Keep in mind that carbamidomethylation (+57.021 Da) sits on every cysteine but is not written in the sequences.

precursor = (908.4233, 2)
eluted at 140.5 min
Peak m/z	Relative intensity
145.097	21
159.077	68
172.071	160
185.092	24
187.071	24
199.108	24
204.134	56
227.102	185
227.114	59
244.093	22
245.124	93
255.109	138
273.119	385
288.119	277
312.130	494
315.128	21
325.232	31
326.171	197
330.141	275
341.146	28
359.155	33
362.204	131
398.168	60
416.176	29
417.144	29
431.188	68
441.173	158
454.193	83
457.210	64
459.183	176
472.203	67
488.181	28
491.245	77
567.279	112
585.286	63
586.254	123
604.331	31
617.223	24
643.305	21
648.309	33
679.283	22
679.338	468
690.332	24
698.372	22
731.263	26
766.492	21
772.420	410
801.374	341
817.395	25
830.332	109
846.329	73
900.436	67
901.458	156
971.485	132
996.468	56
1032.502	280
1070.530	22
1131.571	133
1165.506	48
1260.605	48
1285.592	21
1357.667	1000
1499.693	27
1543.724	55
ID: (carb)-GATGEPEVMEPALEGTGK (0.99)
Modified residues: carbamylation on the N-terminus; Elemental formula: C75H122N20O30S; Theoretical neutral mass: 1814.8356 Da; Error: -2.0 ppm; Share of listed intensity explained: 76%; Bond coverage: 13 of 17; Species: Homo sapiens
Fragment annotation: 1357.667 [y13], 312.130 [b4-H2O], 679.338 [y13++], 772.420 [y8], 273.119 [b3], 1032.502 [y10], 288.119 [internal TGE], 330.141 [b4], 326.171 [internal PEV], 227.102 [internal EP], 459.183 [b5], 172.071 [b2], 441.173 [b5-H2O], 901.458 [y9], 255.109 [b3-H2O], 1131.571 [y11], 362.204 [y4], 586.254 [internal PEVME], 245.124 [a3], 491.245 [y5], 159.077 [internal TG], 431.188 [a5], 457.210 [internal PEVM], 204.134 [y2], 1543.724 [y15], 1260.605 [y12], 359.155 [internal ATGE], 604.331 [y6], 199.108 [internal EP-CO], 187.071 [internal GE]

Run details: Organism(s): Homo sapiens. Proteins were cut into peptides with trypsin. Fragmentation = HCD.